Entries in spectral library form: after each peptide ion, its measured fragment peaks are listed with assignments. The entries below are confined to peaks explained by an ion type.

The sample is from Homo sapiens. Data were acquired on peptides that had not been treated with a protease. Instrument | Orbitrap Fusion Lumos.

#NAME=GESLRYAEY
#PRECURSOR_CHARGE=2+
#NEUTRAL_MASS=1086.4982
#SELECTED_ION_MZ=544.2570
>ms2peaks
136.0757 : 164 = immonium Y
159.0762 : 161 = a2
182.0809 : 375 = y1
187.0710 : 157 = b2
201.0868 : 27 = int. AE
274.1028 : 37 = b3
293.1127 : 202 = y2-H2O
678.3573 : 26 = a6
701.3247 : 110 = y5
706.3527 : 63 = b6
749.3936 : 156 = a7
759.3773 : 64 = b7-H2O
777.3884 : 415 = b7
814.4089 : 116 = y6
878.4359 : 164 = a8
883.4298 : 63 = y7-H2O
888.4215 : 121 = b8-H2O
901.4406 : 751 = y7
906.4305 : 999 = b8
Confidence: 99%

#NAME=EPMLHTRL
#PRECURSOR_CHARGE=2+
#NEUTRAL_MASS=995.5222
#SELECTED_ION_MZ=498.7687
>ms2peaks
110.0713 : 66 = immonium H
199.1073 : 42 = a2
209.0918 : 93 = b2-H2O
288.2025 : 63 = y2
340.1317 : 464 = b3-H2O
389.2499 : 387 = y3
508.2981 : 92 = y4-H2O
526.3088 : 999 = y4
590.2748 : 134 = b5-H2O
621.3812 : 42 = y5-H2O
639.3933 : 437 = y5
691.3226 : 35 = b6-H2O
770.4332 : 452 = y6
847.4218 : 348 = b7-H2O
865.4321 : 781 = b7
867.4854 : 349 = y7
Confidence: 99%